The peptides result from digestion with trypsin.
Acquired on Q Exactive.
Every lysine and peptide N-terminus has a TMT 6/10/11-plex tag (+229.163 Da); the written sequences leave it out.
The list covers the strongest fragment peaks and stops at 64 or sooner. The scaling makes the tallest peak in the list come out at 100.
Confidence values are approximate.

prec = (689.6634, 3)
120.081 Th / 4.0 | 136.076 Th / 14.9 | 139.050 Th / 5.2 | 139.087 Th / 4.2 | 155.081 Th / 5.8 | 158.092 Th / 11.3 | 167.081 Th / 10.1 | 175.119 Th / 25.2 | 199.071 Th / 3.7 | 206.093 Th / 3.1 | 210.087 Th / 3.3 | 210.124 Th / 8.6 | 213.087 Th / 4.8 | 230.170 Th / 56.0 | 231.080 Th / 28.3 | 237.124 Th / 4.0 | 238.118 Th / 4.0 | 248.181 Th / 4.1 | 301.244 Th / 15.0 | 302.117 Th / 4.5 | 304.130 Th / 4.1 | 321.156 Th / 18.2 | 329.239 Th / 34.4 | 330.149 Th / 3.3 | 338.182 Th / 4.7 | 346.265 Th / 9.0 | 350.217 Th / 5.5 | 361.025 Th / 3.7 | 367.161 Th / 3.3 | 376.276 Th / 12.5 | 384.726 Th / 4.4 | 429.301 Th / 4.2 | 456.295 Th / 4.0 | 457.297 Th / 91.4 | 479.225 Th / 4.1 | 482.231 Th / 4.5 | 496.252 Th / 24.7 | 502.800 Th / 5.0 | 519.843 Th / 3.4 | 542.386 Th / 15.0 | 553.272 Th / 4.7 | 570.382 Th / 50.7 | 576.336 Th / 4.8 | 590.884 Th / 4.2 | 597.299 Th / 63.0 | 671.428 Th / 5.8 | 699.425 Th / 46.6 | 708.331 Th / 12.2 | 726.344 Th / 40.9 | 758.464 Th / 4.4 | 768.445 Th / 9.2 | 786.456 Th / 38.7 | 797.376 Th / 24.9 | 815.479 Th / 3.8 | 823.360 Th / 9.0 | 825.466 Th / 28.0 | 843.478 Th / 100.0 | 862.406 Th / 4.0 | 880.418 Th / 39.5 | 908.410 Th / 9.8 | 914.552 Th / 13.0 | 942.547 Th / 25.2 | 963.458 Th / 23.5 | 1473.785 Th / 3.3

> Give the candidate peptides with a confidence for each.
VQIESGVM(ox)T(ph)AETGTYR (prob. 99%)

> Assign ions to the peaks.
imm(Y) 136.076 | y1-17 158.092 | y1 175.119 | cleaved tag 230.170 | a1 301.244 | int(GVM(ox)) 304.130 | y2-17 321.156 | b1 329.239 | y2 338.182 | a2 429.301 | b2 457.297 | y4-17 479.225 | y4 496.252 | a3 542.386 | b3 570.382 | y5 597.299 | a4 671.428 | b4 699.425 | y6-18 708.331 | y6 726.344 | a5 758.464 | b5-18 768.445 | b5 786.456 | y7 797.376 | a6 815.479 | b6-18 825.466 | b6 843.478 | y8-98 880.418 | a7 914.552 | b7 942.547

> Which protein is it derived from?
Serine/threonine-protein kinase STY8 (STY8, O22558), residues 431 to 446 (other genes whose proteins hold it: 3).